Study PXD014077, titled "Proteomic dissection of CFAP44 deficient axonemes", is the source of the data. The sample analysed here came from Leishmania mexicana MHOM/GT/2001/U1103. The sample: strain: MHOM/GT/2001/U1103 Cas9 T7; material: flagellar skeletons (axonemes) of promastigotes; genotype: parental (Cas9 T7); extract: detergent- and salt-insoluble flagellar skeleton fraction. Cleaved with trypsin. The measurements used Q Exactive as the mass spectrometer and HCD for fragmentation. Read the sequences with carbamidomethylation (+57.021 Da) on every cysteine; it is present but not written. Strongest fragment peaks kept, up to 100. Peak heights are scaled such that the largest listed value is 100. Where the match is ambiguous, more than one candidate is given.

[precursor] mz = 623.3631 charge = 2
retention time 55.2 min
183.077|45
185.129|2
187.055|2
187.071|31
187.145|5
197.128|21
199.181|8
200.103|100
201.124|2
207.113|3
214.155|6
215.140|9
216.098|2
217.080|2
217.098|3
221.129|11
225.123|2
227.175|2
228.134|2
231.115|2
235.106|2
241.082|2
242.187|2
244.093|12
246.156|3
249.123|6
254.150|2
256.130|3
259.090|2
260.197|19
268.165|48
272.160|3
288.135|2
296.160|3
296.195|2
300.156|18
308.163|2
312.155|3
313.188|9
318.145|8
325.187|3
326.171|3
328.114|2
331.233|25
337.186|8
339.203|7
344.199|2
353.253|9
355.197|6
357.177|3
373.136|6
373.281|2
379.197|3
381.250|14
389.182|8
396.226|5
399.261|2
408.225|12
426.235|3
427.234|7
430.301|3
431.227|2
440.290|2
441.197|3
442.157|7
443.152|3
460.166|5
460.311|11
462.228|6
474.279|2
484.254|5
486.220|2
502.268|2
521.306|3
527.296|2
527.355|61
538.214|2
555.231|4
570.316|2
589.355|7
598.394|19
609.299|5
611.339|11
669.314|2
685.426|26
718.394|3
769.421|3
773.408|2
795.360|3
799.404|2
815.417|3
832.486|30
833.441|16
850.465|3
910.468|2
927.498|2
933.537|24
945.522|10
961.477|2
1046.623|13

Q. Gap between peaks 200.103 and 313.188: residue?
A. A difference of 113.085 is observed; it matches leucine or isoleucine (L/I), residue mass 113.084.

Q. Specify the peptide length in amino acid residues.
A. 12 residues.

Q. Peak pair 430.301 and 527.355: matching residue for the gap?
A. Gap of 97.054 observed, consistent with residue mass 97.053 for proline (P).

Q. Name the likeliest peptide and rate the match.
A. AQLTFSAPVALK
Assignment confidence: very high
Competing matches: none found

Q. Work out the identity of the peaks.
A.
  260.197 y2 +LK
  331.233 y3 +A
  430.301 y4 +V
  527.355 y5 +P
  598.394 y6 +A
  685.426 y7 +S
  832.486 y8 +F
  933.537 y9 +T
  1046.623 y10 +L
  200.103 b2 +AQ
  313.188 b3 +L
  242.187 y2-H2O
  183.077 b2-NH3
  296.160 b3-NH3
  396.226 b4-H2O
  799.404 b8-NH3
  185.129 internal-AL
  187.145 internal-LT-CO
  197.128 internal-PV
  207.113 internal-FS-CO
  215.140 internal-LT
  217.098 internal-FS-H2O
  221.129 internal-TF-CO
  235.106 internal-FS
  249.123 internal-TF
  256.130 internal-SAP
  268.165 internal-APV
  339.203 internal-APVA
  355.197 internal-SAPV
  381.250 internal-PVAL

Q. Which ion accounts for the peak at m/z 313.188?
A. m/z 313.188, ion b3, the first 3 residues (AQL), charge 1+.

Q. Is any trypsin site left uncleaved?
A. Missed cleavages: none.

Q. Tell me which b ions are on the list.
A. b2 and b3.

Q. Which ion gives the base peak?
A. m/z 200.103: b2, the first 2 residues (AQ), charge 1+.